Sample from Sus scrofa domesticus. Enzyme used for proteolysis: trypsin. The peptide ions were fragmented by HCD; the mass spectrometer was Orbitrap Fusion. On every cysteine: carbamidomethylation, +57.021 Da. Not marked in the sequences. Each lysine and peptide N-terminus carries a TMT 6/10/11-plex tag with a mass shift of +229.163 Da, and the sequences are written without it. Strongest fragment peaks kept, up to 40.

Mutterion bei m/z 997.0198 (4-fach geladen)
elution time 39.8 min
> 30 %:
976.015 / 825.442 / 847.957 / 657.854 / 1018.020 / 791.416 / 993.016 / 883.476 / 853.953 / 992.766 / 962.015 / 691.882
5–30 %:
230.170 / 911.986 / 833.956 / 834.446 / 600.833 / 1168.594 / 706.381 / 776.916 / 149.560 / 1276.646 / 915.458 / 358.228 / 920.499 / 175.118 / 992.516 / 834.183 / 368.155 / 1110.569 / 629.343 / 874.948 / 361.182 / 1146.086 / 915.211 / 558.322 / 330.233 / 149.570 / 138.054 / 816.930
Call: GAP(+15.99)GEKGEGGPP(+15.99)GIAGQP(+15.99)GGTGPP(+15.99)GPP(+15.99)GP(+15.99)QGVKGER
Match confidence: very weak
Alternatives: GAP(+15.99)GEKGEGGPP(+15.99)GIAGQP(+15.99)GGTGPP(+15.99)GP(+15.99)P(+15.99)GPQGVKGER [very weak]
Too few site-determining ions to place the modification firmly.
Measured neutral mass: 3984.050 Da
Ion assignments, assuming the first:
y1	175.118
tag ion	230.170
a2	330.233
b2	358.228
y3	361.182
y8++	558.322
b8++	600.833
b9++	629.343
b10++	657.854
y11++	691.882
b11++	706.381
y13++	776.916
b13++	791.416
y14-NH3++	816.930
y14++	825.442
b14++	847.957
y15++	853.953
b15++	883.476
b16++	911.986
b17++	976.015
parent-H2O++++	992.516
parent-NH3++++	992.766
parent-NH3++++ 13C	993.016
y19++	1018.020
y21++	1110.569
y22++	1146.086
b22++	1168.594